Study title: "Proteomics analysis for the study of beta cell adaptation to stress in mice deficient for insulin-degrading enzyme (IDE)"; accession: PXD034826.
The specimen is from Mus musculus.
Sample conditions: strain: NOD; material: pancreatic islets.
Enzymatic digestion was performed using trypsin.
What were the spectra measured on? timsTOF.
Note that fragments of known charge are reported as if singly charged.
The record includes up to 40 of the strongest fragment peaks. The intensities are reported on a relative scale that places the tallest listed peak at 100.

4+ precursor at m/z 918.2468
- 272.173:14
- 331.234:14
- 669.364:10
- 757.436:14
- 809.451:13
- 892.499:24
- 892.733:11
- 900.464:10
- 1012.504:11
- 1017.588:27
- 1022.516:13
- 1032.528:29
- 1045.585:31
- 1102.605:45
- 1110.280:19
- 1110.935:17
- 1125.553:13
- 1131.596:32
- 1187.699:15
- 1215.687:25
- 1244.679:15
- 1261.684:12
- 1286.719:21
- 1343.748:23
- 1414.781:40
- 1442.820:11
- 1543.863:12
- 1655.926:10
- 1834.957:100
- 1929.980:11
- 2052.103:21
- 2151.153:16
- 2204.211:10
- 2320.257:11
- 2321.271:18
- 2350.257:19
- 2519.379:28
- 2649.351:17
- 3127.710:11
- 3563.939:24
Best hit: HVTVIGGGLM(cam)GAGIAQVAAATGHTVVLVDQTEDILAK
Posterior probability: 0.20
Runners-up: H(cam)VTVIGGGLMGAGIAQVAAATGHTVVLVDQTEDILAK, probability 0.10; (cam)-HVTVIGGGLMGAGIAQVAAATGHTVVLVDQTEDILAK, probability 0.05; anything else, probability 0.65
The peaks do not settle the modification site.
Neutral mass: 3668.958 Da
Ion assignments (top candidate): y3 331.234; y9 1032.528; y10 1131.596; y11 1244.679; y12 1343.748; y13 1442.820; y14 1543.863; y20 2052.103; y21 2151.153; y23 2350.257; b26+++ 809.451; y8-NH3 900.464; b27-NH3++ 1261.684